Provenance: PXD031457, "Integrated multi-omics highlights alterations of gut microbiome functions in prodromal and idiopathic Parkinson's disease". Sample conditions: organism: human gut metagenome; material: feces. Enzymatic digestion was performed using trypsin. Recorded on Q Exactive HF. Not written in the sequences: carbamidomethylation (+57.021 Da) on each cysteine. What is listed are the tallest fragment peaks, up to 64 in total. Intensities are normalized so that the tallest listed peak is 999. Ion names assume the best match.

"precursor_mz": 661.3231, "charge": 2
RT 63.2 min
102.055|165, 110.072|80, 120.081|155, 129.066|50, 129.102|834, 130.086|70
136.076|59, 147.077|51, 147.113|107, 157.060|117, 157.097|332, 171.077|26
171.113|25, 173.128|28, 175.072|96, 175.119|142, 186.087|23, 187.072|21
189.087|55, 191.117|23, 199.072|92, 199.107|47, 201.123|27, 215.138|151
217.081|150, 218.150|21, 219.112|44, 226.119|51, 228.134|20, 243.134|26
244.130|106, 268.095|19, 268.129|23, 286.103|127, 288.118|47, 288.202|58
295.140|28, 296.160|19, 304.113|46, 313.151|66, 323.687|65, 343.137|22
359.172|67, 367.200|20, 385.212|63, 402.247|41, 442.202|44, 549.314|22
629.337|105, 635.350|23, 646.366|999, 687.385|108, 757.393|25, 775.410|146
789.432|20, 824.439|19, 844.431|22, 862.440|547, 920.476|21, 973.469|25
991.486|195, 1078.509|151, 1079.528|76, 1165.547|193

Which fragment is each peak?
175.119 = y1 +R | 288.202 = y2 +L | 402.247 = y3 +N | 549.314 = y4 +F | 646.366 = y5 +P | 775.410 = y6 +E | 862.440 = y7 +S | 991.486 = y8 +E | 1078.509 = y9 +S | 1165.547 = y10 +S | 157.097 = b2 +GV | 244.130 = b3 +S | 629.337 = y5-NH3 | 757.393 = y6-H2O | 844.431 = y7-H2O | 973.469 = y8-H2O | 226.119 = b3-H2O | 313.151 = b4-H2O | 129.102 = a2 | 147.077 = int(SS-CO) | 157.060 = int(SS-H2O) | 175.072 = int(SS) | 189.087 = int(SE-CO) | 199.072 = int(SE-H2O) | 217.081 = int(SE) | 228.134 = int(NL) | 286.103 = int(SSE-H2O) | 304.113 = int(SSE) | 359.172 = int(PFN) | 102.055 = immonium E | 120.081 = immonium F

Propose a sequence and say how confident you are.
GVSSESEPFNLR, probability 99%